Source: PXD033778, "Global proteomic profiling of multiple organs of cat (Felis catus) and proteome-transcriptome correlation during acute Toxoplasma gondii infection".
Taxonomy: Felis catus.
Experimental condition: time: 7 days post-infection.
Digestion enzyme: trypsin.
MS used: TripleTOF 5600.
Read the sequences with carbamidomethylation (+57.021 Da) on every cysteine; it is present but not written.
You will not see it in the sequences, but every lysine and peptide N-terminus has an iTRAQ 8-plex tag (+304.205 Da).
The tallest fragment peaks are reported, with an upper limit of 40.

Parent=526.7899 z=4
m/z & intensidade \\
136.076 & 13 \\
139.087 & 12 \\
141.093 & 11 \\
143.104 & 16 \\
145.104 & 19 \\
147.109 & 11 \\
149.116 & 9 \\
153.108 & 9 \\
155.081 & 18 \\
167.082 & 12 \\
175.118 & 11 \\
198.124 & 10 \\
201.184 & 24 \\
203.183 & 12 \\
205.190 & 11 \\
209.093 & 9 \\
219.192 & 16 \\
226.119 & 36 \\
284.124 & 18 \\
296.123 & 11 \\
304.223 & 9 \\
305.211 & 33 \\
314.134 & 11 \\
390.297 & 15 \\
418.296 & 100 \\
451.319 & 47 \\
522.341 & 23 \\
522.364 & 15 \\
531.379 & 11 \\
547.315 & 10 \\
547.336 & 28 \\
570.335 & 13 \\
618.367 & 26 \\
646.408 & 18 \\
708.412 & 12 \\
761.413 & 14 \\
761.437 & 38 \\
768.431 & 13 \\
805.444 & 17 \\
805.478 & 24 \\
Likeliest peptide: ILDDPSEPQPGEAK
Assignment confidence: almost certain, 99%
Other candidates: none
Theoretical neutral mass: 2103.1309 Da | Matched intensity: 46% | Bonds covered: 8 of 13 | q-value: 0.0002 | Precursor neutral mass: 2103.130 Da
Fragment assignments: 284.124 is internal PGE; 296.123 is internal PSE-H2O; 305.211 is whole tag; 314.134 is internal PSE; 390.297 is a1; 418.296 is b1; 451.319 is y1; 522.364 is y2; 531.379 is b2; 646.408 is b3; 708.412 is y4; 761.437 is b4; 805.478 is y5